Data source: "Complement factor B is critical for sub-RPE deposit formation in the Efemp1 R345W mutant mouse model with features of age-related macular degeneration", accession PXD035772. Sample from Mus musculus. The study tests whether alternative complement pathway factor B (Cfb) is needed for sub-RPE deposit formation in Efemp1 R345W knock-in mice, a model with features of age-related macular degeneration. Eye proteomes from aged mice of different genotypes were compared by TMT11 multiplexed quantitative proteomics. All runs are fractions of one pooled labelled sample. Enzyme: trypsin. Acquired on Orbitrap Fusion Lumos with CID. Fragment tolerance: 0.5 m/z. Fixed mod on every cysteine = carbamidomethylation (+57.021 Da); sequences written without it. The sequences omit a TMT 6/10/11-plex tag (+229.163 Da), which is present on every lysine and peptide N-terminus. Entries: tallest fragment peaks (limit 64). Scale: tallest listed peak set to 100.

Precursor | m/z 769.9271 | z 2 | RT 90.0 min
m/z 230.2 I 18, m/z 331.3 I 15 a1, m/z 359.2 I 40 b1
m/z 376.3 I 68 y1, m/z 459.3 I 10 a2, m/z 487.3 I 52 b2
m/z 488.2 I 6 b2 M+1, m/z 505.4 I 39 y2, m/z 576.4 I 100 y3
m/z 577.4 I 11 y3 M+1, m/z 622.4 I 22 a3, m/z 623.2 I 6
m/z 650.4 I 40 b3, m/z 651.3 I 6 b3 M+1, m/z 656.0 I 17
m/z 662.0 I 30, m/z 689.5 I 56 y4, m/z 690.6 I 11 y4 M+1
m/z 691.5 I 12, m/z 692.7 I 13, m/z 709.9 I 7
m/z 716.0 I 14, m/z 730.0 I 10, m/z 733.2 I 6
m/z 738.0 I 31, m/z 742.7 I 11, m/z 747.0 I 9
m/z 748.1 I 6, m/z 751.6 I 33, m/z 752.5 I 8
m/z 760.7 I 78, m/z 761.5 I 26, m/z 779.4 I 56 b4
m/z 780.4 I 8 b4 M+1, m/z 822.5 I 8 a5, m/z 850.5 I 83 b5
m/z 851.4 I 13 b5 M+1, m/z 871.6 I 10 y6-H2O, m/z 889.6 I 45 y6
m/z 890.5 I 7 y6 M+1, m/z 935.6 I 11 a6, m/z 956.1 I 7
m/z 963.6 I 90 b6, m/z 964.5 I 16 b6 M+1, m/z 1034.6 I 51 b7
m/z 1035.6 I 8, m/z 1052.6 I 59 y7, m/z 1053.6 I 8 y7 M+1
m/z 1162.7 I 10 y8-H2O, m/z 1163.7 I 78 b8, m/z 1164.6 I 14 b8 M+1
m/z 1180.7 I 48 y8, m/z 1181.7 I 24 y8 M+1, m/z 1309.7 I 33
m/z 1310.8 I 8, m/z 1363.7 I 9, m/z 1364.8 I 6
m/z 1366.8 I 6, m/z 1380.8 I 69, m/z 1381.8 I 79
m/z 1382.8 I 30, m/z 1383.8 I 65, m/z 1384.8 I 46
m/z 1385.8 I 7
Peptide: EQYEAIAEK
Probability: 60%
Other contenders: EQYEALAEK - 40%
These differ only by I and L, which have the same mass.
Measured neutral mass: 1537.840 Da